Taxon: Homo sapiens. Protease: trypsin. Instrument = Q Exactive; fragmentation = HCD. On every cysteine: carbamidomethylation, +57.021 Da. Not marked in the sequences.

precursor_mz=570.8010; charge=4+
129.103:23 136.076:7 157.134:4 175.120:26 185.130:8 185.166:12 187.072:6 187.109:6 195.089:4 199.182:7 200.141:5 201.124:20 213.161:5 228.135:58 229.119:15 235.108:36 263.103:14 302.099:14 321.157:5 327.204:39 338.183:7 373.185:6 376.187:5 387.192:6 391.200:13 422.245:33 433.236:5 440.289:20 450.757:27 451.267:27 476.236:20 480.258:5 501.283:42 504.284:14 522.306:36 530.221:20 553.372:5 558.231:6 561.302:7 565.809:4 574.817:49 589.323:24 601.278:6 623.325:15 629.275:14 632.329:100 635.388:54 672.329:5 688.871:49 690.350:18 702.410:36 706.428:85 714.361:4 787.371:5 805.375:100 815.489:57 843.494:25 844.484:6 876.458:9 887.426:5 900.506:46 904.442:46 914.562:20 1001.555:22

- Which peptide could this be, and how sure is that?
  KFDLGQ[Deamidated]DVIDFTGHALALYR - very high, 98%

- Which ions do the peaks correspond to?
  175.120 is y1 | 338.183 is y2 | 451.267 is y3 | 522.306 is y4 | 635.388 is y5 | 706.428 is y6 | 843.494 is y7 | 422.245 is y7++ | 900.506 is y8 | 450.757 is y8++ | 1001.555 is y9 | 501.283 is y9++ | 574.817 is y10++ | 632.329 is y11++ | 688.871 is y12++ | 391.200 is b3 | 504.284 is b4 | 561.302 is b5 | 690.350 is b6 | 805.375 is b7 | 904.442 is b8 | 321.157 is y2-NH3 | 565.809 is y10-H2O++ | 623.325 is y11-H2O++ | 373.185 is b3-H2O | 672.329 is b6-H2O | 787.371 is b7-H2O | 887.426 is b8-NH3 | 157.134 is internal AL-CO | 185.130 is internal AL | 185.166 is internal VI-CO | 187.072 is internal GQ[Deamidated] | 195.089 is internal GH | 201.124 is internal DL-CO | 213.161 is internal VI | 229.119 is internal DL | 235.108 is internal FD-CO | 263.103 is internal FD | 302.099 is internal GQ[Deamidated]D | 376.187 is internal FDL | 136.076 is imm Y

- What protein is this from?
  Rab GDP dissociation inhibitor alpha (GDI1, P31150), residues 174 to 193; number of other genes with the same peptide: 1.

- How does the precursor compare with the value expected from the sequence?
  Calculation gives m/z 570.7969, hence an error of +7.1 ppm.

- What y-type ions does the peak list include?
  y1, y2, y3, y4, y5, y6, y7, y8, y9, y10, y11 and y12.